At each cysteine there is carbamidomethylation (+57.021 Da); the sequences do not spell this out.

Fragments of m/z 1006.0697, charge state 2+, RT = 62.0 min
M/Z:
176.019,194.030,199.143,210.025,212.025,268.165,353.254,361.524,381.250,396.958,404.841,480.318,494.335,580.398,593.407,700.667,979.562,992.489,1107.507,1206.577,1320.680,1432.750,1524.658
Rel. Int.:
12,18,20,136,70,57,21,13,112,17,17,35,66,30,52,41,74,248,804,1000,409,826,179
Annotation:
  992.49 y(10)
  1107.51 y(11)
  1206.58 y(12)
  1432.75 y(14)
  199.14 b(2)
  480.32 b(5)
  268.17 int PAV
  381.25 int VLPA
  494.34 int PAVLL
Likeliest peptide: VVLPAVLLVDGDTITTDAAK - 0.90
Mods: none | Chemical formula: C90H155N21O30 | Calculated mass: 2010.1249 Da | Explained intensity: 74% | Backbone bonds with an ion: 6 of 19 | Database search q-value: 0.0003 | From protein: Large ribosomal subunit protein bL21 (rplU, A0AAI8ZI95) | Position in protein: 34-53 | Protein's organism: Clavibacter nebraskensis | Measured neutral mass: 2010.125 Da | Residues whose order the peaks leave open: L3-A5, G11-K20

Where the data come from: The sample was obtained from Clavibacter nebraskensis NCPPB 2581. Conditions of this sample: material: bacterial secretome; strain: DOAB232 (weakly aggressive); medium: tomato xylem sap (non-host). The digesting enzyme was trypsin. Note that the instrument was Q Exactive.